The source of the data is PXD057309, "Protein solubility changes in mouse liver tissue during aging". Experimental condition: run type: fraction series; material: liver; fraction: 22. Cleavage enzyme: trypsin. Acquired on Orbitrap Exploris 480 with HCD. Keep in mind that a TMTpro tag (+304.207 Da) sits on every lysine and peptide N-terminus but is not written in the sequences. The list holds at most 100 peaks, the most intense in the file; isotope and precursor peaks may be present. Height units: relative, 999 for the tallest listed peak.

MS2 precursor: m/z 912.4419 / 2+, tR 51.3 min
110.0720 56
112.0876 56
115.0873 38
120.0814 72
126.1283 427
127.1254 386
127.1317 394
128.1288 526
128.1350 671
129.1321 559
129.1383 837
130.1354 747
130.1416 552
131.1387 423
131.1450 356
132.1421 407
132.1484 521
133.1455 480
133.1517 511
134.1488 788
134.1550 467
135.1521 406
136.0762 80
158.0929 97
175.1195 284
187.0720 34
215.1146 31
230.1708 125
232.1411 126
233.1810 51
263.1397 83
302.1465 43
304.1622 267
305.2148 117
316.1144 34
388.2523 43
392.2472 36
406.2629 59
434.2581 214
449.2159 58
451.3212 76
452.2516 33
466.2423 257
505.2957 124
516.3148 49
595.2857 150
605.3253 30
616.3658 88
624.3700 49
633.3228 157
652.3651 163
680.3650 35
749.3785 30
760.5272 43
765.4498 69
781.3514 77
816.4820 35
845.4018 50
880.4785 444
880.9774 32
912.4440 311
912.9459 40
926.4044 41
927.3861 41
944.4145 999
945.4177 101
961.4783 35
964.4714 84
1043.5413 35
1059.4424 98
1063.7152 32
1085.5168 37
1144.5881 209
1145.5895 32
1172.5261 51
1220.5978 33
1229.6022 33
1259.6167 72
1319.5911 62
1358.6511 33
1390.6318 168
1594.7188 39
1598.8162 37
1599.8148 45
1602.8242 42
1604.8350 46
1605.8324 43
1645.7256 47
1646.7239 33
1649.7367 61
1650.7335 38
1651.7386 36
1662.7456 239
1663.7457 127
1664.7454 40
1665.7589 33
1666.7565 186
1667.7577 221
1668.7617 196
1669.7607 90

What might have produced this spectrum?
1. EAFIDYGEEFSGR (confidence 90%)

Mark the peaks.
112.0876 -> imm. R-NH3, 120.0814 -> imm. F, 126.1283 -> tag reporter, 127.1254 -> tag reporter, 127.1317 -> tag reporter, 128.1288 -> tag reporter, 128.1350 -> tag reporter, 129.1321 -> tag reporter, 129.1383 -> tag reporter, 130.1354 -> tag reporter, 130.1416 -> tag reporter, 131.1387 -> tag reporter, 131.1450 -> tag reporter, 132.1421 -> tag reporter, 132.1484 -> tag reporter, 133.1455 -> tag reporter, 133.1517 -> tag reporter, 134.1488 -> tag reporter, 134.1550 -> tag reporter, 135.1521 -> tag reporter, 136.0762 -> imm. Y, 158.0929 -> y1-NH3, 175.1195 -> y1, 187.0720 -> internal GE, 215.1146 -> y2-NH3, 232.1411 -> y2, 302.1465 -> y3-NH3, 305.2148 -> cleaved tag, 316.1144 -> internal GEE, 406.2629 -> a1, 434.2581 -> b1, 449.2159 -> y4-NH3, 466.2423 -> y4, 505.2957 -> b2, 595.2857 -> y5, 624.3700 -> a3, 652.3651 -> b3, 765.4498 -> b4, 781.3514 -> y7, 880.4785 -> b5, 912.4440 -> p 2+, 912.9459 -> p 2+ iso1, 926.4044 -> y8-H2O, 927.3861 -> y8-NH3, 944.4145 -> y8, 945.4177 -> y8 iso1, 1043.5413 -> b6, 1059.4424 -> y9, 1172.5261 -> y10, 1229.6022 -> b8, 1319.5911 -> y11, 1358.6511 -> b9, 1390.6318 -> y12

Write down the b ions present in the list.
b1, b2, b3, b4, b5, b6, b8 and b9.

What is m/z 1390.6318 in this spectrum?
It is y12 at m/z 1390.6318: the last 12 residues (AFIDYGEEFSGR), charge 1+.

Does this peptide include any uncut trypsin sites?
It has none.